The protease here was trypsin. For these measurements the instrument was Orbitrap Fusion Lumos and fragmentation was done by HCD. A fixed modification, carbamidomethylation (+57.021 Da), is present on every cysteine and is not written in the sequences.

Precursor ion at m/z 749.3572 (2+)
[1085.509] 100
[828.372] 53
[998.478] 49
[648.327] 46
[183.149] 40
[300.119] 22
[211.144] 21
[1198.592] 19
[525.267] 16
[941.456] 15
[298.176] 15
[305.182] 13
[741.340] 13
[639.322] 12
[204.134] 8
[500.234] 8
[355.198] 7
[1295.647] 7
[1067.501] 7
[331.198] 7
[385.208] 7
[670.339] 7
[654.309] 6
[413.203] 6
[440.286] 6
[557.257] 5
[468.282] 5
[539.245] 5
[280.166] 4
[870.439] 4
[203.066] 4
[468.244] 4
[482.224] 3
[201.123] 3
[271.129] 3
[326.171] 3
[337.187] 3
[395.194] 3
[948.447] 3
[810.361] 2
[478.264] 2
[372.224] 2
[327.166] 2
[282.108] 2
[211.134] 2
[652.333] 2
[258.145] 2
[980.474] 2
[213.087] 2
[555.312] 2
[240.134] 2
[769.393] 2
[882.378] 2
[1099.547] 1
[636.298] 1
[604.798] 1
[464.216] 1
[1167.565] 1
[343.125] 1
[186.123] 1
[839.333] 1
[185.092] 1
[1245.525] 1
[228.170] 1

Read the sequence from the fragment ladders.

Precursor at m/z 749.3572 and 2+, hence neutral mass 1496.700 Da.

y series read C-terminus first; origin at water plus a proton (19.018):
y2 204.134: +185.116 = a gap that may be G + K (this step gives no order)
y3 305.182: +101.048 = T
y4 468.244: +163.062 = Y
y5 525.267: +57.023 = G
y6 654.309: +129.042 = E
y7 741.340: +87.031 = S
y8 828.372: +87.032 = S
y9 941.456: +113.084 = L/I
y10 998.478: +57.022 = G
y11 1085.509: +87.031 = S
y12 1198.592: +113.083 = L/I
y13 1295.647: +97.055 = P
Subtract the last y ion from the whole peptide (MH+): 202.06 = a gap that may be A + M, or D + S (this step gives no order)

b-ion ladder, read starting at the N-terminus, from a single proton (1.007):
b2 203.066: +202.059 = a gap that may be A + M, or D + S (this step gives no order)
b3 300.119: +97.053 = P
b4 413.203: +113.084 = L/I
b5 500.234: +87.031 = S
b6 557.257: +57.023 = G
b7 670.339: +113.082 = L/I

So far the sequence reads [202.059 Da]PLSGLSSEGYT[185.116 Da], with masses in place of the unread parts. Any L could be I.

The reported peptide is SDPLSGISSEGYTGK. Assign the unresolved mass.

SD weighs 202.059, for the gap of 202.059.
GK weighs 185.116, for the gap of 185.116.
The whole peptide comes to 1496.699 Da, against 1496.700 measured.

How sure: 99%
Peaks accounted for: internal PL-CO at 183.149, internal DP-CO at 185.092, y(2)-H2O at 186.123, internal LS at 201.123, b(2) at 203.066, y(2) at 204.134, internal PL at 211.144, internal DP at 213.087, internal LSG-H2O at 240.134, internal LSG at 258.145, internal PLS-H2O at 280.166, b(3)-H2O at 282.108, internal PLS at 298.176, b(3) at 300.119, y(3) at 305.182, internal DPL at 326.171, internal PLSG at 355.198, a(4) at 385.208, b(4)-H2O at 395.194, b(4) at 413.203, y(4) at 468.244, internal PLSGI at 468.282, b(5)-H2O at 482.224, b(5) at 500.234, y(5) at 525.267, b(6)-H2O at 539.245, internal PLSGIS at 555.312, b(6) at 557.257, y(6)-H2O at 636.298, y(13)-H2O^2+ at 639.322, y(13)^2+ at 648.327, b(7)-H2O at 652.333, y(6) at 654.309, b(7) at 670.339, y(7) at 741.340, y(8)-H2O at 810.361, y(8) at 828.372, y(9) at 941.456, y(10)-H2O at 980.474, y(10) at 998.478, y(11)-H2O at 1067.501, y(11) at 1085.509, y(12) at 1198.592, y(13) at 1295.647